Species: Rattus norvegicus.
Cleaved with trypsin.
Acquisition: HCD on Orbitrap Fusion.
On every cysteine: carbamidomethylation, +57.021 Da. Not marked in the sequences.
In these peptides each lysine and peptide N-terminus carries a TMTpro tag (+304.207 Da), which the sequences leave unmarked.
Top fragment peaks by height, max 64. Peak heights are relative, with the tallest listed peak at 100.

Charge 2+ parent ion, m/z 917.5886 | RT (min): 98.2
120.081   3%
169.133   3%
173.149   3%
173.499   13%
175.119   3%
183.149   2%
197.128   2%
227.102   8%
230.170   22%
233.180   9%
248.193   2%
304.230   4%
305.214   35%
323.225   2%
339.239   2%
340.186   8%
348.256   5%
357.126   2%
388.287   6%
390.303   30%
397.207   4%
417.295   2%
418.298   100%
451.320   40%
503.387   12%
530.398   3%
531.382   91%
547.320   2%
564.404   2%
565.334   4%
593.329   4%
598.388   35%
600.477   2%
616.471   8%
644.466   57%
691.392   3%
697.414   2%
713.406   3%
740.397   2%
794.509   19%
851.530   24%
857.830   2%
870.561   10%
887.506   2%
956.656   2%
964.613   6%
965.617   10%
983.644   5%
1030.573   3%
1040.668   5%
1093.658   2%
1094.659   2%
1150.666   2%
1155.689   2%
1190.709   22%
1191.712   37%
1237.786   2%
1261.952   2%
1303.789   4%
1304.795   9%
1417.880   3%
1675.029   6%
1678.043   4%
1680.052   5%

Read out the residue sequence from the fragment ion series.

Neutral mass 1833.163 Da (precursor m/z 917.5886, 2+).

Starting from water plus a proton (19.018), the y series reads from the C-terminus:
y1 451.320: +432.302 = K(+304.21)
y2 598.388: +147.068 = F
y4 794.509: +196.121 = a gap (could be P + V, in either order)
y5 851.530: +57.021 = G
y6 964.613: +113.083 = L/I
y7 1093.658: +129.045 = E
y8 1190.709: +97.051 = P
y9 1303.789: +113.080 = L/I
Spacing between the final y ion and MH+: 530.38 = perhaps L/I + L/I, after taking off the terminal +304.21

b series from the N-terminal end, starting value H+ (1.007):
b1 418.298: +417.291 = L/I with the terminal +304.21
b2 531.382: +113.084 = L/I
b3 644.466: +113.084 = L/I
b5 870.561: +226.095 = a gap (could be E + P, in either order)
b6 983.644: +113.083 = L/I
b7 1040.668: +57.024 = G

Combined: LLLPELG(196.121 Da)FK. These steps give only the mass of each gap. Leu and Ile weigh the same, so both are written L.

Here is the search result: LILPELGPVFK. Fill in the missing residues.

- PV: calculated 196.121, observed 196.121
The whole peptide comes to 1833.162 Da, against 1833.163 measured.

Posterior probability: 99%
Annotated peaks: y1 +K 451.320; y2 +F 598.388; y4 +PV 794.509; y5 +G 851.530; y6 +L 964.613; y7 +E 1093.658; y8 +P 1190.709; y9 +L 1303.789; b1 +L 418.298; b2 +I 531.382; b3 +L 644.466; b5 +PE 870.561; b6 +L 983.644; b7 +G 1040.668; a1 390.303; a2 503.387; a3 616.471; int PV-CO 169.133; int PV 197.128; int PE 227.102; int LPE 340.186; int PELG 397.207; int PELGPV 593.329; immonium F 120.081; cleaved tag 305.214; y7 13C 1094.659